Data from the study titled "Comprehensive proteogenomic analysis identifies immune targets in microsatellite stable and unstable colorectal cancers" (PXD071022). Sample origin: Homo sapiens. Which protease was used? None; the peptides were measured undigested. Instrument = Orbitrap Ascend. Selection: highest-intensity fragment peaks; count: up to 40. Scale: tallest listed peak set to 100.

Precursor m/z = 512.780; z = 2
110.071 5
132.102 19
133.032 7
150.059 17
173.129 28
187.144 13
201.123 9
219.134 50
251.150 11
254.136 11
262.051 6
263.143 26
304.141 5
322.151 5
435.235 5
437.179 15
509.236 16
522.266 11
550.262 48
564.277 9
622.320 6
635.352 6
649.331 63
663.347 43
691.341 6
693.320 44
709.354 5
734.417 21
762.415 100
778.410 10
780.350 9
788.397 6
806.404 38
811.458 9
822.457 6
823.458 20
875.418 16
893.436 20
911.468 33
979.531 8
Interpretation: PDSHIVLML, more likely than not / IPDSHIVLM, less likely
More than one peptide fits the precursor and some of the fragments.
Measured neutral mass: 1023.545 Da
Annotated peaks for the first candidate: 110.071 [imm H] | 132.102 [y1] | 263.143 [y2] | 437.179 [b4] | 522.266 [a5] | 550.262 [b5] | 649.331 [b6] | 734.417 [a7] | 762.415 [b7]